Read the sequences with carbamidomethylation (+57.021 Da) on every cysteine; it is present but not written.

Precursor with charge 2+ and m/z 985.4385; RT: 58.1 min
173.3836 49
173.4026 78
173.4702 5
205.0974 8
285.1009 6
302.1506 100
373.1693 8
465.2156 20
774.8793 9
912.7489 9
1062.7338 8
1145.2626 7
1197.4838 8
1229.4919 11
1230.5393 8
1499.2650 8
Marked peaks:
- 302.1506: y2
- 465.2156: y3
- 1229.4919: b12
- 373.1693: b4
- 205.0974: y1
Ranking:
#1 SDVAMYDSAFAALYYPW, 90%
Mods: none
Precursor mass error: +1.0 ppm
Bonds covered: 5 of 16
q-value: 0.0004
Protein match: Phage tail sheath protein (FEAC_28460, A0A0D8FR14)
Protein positions: 304-320
Species: Ferrimicrobium acidiphilum
Neutral mass: 1968.862 Da
Order not fixed by the main ion series: S1-A4, M5-A12, L13-Y14

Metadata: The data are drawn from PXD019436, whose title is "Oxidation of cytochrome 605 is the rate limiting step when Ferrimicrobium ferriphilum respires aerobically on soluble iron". Sample from Ferrimicrobium acidiphilum DSM 19497. Experimental condition: run type: fraction series; strain: DSM 19497; material: cells; fraction: basic reverse phase fraction 02. Enzymatic digestion was performed using trypsin. Acquisition: HCD on Orbitrap Fusion.